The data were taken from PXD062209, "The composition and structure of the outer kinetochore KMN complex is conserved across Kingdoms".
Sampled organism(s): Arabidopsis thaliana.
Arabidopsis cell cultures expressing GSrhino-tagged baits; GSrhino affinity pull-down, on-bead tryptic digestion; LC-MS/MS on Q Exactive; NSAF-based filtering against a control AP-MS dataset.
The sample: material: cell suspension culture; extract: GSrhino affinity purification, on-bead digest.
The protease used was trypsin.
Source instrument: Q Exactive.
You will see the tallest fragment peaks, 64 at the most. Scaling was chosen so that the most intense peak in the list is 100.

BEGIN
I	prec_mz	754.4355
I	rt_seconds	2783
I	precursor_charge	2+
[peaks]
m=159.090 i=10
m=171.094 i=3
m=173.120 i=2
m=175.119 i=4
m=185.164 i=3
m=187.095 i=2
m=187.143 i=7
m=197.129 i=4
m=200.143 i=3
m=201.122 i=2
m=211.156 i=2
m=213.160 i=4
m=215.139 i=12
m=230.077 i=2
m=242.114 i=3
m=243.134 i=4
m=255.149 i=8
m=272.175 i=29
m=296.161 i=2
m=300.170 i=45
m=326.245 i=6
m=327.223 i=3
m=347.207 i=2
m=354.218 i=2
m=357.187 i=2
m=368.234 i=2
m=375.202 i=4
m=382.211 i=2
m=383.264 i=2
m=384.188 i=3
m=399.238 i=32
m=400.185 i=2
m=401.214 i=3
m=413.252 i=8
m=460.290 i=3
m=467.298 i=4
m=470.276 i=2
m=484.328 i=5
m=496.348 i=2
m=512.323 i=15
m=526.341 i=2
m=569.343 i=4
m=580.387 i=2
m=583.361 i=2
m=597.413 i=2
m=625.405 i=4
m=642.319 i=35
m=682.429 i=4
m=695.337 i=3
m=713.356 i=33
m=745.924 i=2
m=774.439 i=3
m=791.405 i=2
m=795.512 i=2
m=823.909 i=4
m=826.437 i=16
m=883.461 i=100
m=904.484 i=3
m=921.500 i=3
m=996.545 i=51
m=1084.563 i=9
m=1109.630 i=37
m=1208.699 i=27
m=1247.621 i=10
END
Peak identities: 159.090: immonium W | 175.119: y1 | 185.164: int LV-CO | 213.160: int LV | 242.114: int PGS | 272.175: a2 | 300.170: b2 | 326.245: int LVL | 383.264: int VLIG | 384.188: y3-NH3 | 399.238: b3 | 401.214: y3 | 484.328: a4 | 512.323: b4 | 597.413: a5 | 625.405: b5 | 642.319: y6 | 682.429: b6 | 713.356: y7 | 745.924: p-NH3²⁺ | 795.512: b7 | 826.437: y8 | 883.461: y9 | 996.545: y10 | 1109.630: y11 | 1208.699: y12
Top candidate: WLVLIGIAPGSPER (prob. 98%)
Molecular formula: C71H114N18O18
Monoisotopic mass: 1506.8558 Da
Bonds covered: 9 of 13
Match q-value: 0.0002
Measured neutral mass: 1506.856 Da
Order not shown by the fragments: W1-L2, P9-S11, P12-E13
Likely co-fragmented peptide: ELASTINDGLYYFEQELKK/3 at m/z 754.38, with 243.134: b2 | 774.439: y6 | 921.500: y7 | 1084.563: y8 | 1247.621: y9